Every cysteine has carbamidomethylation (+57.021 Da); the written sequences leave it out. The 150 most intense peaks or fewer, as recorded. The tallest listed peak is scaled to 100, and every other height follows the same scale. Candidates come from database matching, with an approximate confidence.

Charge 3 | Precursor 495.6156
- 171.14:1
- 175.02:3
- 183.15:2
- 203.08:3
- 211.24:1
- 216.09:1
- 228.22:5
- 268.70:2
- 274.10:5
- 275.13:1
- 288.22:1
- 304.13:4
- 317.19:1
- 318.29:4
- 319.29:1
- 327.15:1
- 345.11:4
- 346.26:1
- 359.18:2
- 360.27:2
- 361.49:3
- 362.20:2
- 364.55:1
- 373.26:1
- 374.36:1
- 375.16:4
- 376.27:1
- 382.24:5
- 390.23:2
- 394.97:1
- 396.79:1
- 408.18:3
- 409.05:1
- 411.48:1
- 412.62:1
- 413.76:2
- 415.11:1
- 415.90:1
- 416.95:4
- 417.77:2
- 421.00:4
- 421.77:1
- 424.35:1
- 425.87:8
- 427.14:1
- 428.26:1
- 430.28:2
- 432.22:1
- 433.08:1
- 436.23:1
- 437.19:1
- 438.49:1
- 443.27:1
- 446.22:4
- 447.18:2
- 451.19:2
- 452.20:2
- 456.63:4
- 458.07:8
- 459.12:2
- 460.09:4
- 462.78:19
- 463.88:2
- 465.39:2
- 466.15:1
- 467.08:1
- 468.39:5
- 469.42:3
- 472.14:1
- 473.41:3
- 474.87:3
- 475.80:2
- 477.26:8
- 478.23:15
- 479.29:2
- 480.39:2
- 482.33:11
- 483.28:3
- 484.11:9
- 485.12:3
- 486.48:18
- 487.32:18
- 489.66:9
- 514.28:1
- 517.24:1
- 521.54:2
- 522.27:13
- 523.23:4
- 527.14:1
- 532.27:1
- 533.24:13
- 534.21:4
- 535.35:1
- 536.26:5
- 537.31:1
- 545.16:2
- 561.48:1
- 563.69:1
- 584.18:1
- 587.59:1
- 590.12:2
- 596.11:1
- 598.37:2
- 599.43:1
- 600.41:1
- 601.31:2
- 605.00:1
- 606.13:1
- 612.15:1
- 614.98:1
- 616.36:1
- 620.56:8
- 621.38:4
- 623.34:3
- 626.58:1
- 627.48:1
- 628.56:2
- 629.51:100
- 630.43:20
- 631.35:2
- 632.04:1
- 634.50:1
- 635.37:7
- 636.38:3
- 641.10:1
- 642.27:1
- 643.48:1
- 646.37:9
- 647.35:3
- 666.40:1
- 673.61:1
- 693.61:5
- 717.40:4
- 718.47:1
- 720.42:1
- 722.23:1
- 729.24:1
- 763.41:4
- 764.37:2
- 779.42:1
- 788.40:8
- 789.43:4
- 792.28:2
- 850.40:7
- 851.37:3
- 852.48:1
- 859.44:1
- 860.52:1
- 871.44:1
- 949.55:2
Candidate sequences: {"VKGGGHVSQIYALR": "99%"}
Elemental formula: C66H109N21O18
Theoretical neutral mass: 1483.8259 Da
Error: -0.7 ppm
Intensity explained: 34%
Backbone bonds with an ion: 7 of 13
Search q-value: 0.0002
Source protein: Small ribosomal subunit protein uS9c (CHLRE_13g573351v5, A8HSU7)
Location: 68-81
Order not shown by the fragments: G3-H6, V7-S8, Q9-I10, A12-L13
Fragment ions: y1 at 175.02, b2 at 228.22, y3 at 359.18, y7 2+ or b9 2+ at 425.87, y13 3+ at 462.78, b10 2+ at 482.33, precursor-H2O 3+ at 489.66, y4 at 522.27, y4 iso1 at 523.23, b6 at 536.26, b6 iso1 at 537.31, y12 2+ at 629.51, y6 at 763.41, y6 iso1 at 764.37

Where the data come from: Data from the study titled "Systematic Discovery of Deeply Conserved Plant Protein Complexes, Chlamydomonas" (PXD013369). Organism: Chlamydomonas reinhardtii. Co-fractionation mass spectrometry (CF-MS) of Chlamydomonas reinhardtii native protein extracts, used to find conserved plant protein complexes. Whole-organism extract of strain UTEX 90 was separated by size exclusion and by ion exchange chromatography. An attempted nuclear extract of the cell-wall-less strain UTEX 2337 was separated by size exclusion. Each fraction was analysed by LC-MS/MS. Sample details: run type: fraction series; strain: UTEX 2337 (cell wall-less); material: whole cells; extract: nuclear extract (CelLytic PN kit); method: size exclusion fractionation (BioSep-SEC-s4000), Orbitrap Fusion; fraction: 14. Peptides were produced with trypsin as the protease. Low-resolution MS/MS; allow 0.5 m/z on fragment masses.